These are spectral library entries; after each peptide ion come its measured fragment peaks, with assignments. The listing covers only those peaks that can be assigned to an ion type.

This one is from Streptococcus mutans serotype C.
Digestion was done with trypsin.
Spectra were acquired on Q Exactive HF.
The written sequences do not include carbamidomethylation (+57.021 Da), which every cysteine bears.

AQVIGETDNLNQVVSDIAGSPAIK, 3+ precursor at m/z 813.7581
mass=169.097, height=11 [int(PA)]
mass=171.112, height=6 [int(IG)]
mass=183.076, height=20 [b(2)-NH3]
mass=185.128, height=11 [int(IA)]
mass=200.102, height=100 [b(2)]
mass=200.138, height=7 [int(QV-CO)]
mass=228.134, height=10 [int(QV)]
mass=229.116, height=7 [int(DI)]
mass=243.108, height=10 [int(NQ)]
mass=260.197, height=13 [y(2)]
mass=270.179, height=10 [int(VIG)]
mass=282.180, height=9 [int(PAI)]
mass=299.170, height=77 [b(3)]
mass=302.134, height=7 [int(VSD)]
mass=313.149, height=12 [int(AGSP)]
mass=342.177, height=8 [int(NLN)]
mass=384.261, height=6 [a(4)]
mass=412.254, height=15 [b(4)]
mass=428.285, height=70 [y(4)]
mass=469.276, height=7 [b(5)]
mass=515.319, height=11 [y(5)]
mass=572.338, height=57 [y(6)]
mass=598.319, height=13 [b(6)]
mass=643.377, height=65 [y(7)]
mass=756.459, height=24 [y(8)]
mass=871.486, height=20 [y(9)]
mass=928.434, height=10 [b(9)]
mass=940.504, height=8 [y(10)-H2O]
mass=958.516, height=79 [y(10)]
mass=1041.518, height=16 [b(10)]
mass=1057.584, height=65 [y(11)]
mass=1155.567, height=8 [b(11)]
mass=1156.656, height=17 [y(12)]
mass=1266.601, height=8 [b(12)-NH3]
mass=1283.620, height=16 [b(12)]
Conf.: probable